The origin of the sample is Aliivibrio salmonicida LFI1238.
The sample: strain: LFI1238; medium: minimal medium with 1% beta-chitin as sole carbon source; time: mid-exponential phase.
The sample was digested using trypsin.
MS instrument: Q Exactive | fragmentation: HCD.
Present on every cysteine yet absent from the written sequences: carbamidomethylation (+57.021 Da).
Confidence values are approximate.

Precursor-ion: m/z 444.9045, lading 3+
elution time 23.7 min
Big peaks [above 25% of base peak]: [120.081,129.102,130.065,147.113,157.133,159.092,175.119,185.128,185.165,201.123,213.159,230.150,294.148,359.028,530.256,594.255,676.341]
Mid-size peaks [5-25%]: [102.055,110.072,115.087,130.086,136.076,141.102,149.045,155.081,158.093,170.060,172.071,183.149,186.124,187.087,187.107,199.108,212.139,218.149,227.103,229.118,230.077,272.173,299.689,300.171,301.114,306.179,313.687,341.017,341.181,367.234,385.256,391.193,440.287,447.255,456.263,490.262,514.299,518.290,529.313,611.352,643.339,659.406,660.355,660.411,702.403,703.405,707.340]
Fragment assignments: 147.113 = y1 +K, 294.148 = y2 +M(+15.99), 594.255 = y5 +GNE, 707.340 = y6 +L, 230.150 = b2 +TK, 529.313 = b4 +LW, 313.687 = b5²⁺ +P, 129.102 = y1-H2O, 130.086 = y1-NH3, 530.256 = y5-CH4SO, 643.339 = y6-CH4SO, 212.139 = b2-H2O, 301.114 = int. GNE, 102.055 = immonium E, 159.092 = immonium W
Putative IDs:
* TKLWPLGNEM(+15.99)K, probability 0.99
Modifications: oxidation on M10; Calculated mass: 1331.6908 Da; Mass error: +0.7 ppm; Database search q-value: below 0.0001; Taxon: Aliivibrio salmonicida; Observed mass: 1331.692 Da